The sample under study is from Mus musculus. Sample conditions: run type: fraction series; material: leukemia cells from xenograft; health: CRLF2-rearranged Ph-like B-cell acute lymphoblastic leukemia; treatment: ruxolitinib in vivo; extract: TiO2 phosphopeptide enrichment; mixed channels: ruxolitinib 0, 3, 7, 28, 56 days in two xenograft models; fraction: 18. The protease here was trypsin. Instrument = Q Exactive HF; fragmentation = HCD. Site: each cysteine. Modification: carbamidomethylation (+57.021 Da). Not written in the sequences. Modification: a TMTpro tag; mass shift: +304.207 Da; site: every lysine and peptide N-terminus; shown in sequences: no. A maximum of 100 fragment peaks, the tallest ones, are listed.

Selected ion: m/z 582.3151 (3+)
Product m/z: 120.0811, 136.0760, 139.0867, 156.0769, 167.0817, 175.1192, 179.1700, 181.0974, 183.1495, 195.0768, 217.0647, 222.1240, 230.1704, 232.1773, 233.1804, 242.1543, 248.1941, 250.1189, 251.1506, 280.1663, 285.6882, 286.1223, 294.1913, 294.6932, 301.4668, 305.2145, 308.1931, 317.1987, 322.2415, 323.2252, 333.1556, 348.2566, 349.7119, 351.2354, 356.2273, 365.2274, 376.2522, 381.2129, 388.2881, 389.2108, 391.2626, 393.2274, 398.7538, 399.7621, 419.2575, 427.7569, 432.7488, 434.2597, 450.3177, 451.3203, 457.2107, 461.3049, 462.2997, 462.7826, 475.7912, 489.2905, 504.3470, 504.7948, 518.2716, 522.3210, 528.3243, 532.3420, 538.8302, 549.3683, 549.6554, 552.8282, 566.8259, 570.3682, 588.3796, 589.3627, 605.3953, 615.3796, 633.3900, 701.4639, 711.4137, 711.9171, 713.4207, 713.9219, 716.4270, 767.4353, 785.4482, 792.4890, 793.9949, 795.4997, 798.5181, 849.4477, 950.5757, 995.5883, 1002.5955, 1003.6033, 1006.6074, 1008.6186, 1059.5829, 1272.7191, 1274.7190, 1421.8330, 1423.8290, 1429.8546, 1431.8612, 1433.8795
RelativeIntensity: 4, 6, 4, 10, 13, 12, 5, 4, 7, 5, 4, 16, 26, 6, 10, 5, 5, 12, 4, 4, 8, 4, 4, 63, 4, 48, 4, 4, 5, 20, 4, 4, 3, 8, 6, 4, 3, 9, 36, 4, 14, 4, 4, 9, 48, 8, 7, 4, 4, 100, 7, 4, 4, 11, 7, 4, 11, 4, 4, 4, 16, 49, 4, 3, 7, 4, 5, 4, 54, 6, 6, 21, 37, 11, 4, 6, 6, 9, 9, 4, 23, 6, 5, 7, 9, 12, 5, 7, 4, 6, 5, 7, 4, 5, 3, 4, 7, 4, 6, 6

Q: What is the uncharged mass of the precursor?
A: A neutral mass of 1743.923 Da follows from (m/z − 1.00728) × 3.

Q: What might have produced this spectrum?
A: NLTM[Oxidation]S[Phospho]PLHK
Estimated confidence: 99%

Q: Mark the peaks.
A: y1 +K at 451.3203, y2 +H at 588.3796, y2^2 at 294.6932, y3 +L at 701.4639, y3^2 at 351.2354, y4 +P at 798.5181, y4^2 at 399.7621, b1 +N at 419.2575, b2 +L at 532.3420, b3 +T at 633.3900, y2-H2O at 570.3682, b3-H2O at 615.3796, b4-CH4SO at 716.4270, b5-H3PO4 at 849.4477, b7-H3PO4 at 1059.5829, a1 at 391.2626, a2 at 504.3470, a3 at 605.3953, parent-H3PO4^3 at 549.6554, int. LH at 251.1506, tag ion at 305.2145

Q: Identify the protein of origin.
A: Histone-lysine N-methyltransferase 2D (Kmt2d, Q6PDK2), residues 1558 to 1566.

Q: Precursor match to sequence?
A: That is an error of -0.3 ppm, since the calculated m/z is 582.3153.